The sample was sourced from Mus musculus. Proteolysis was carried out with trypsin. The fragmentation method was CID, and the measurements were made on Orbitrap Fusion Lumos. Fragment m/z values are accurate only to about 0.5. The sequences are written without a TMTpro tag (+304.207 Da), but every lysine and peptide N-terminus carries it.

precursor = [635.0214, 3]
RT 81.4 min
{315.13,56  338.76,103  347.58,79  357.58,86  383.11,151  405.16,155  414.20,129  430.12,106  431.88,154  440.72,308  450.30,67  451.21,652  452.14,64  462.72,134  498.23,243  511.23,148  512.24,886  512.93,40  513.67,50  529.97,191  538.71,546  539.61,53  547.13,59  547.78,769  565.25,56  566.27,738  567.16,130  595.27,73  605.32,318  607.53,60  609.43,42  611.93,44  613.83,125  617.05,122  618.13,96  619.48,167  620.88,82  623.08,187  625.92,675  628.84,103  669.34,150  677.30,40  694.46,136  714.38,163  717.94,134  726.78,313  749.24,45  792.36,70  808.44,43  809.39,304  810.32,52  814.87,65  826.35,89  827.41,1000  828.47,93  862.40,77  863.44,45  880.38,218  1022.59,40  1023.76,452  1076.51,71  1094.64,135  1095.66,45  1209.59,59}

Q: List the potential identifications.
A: YVM[+15.9949]LPVADQDK
Conf.: 0.99

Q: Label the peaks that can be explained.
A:
827.41	b4
512.24	b6^2+
547.78	b7^2+
566.27	y2
451.21	y1
538.71	y7^2+
605.32	b8^2+
726.78	b10^2+
440.72	y5^2+
809.39	y4
880.38	y5
529.97	y7-H2O^2+
714.38	b3
405.16	y4^2+
431.88	y5-H2O^2+
669.34	b9^2+ or y9^2+
694.46	y3
1094.64	b7
717.94	b10-H2O^2+
462.72	b5^2+
567.16	y2 isotope
414.20	b4^2+
828.47	b4 isotope
347.58	y3^2+
862.40	y5-H2O
595.27	y8^2+
1076.51	y7
792.36	y4-NH3
452.14	y1 isotope
1209.59	b8
810.32	y4 isotope
1095.66	b7 isotope
677.30	y3-NH3

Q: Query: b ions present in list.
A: b3, b4, b5, b6, b7, b8 and b10.

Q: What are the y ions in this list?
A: y1, y2, y3, y4, y5, y7 and y8.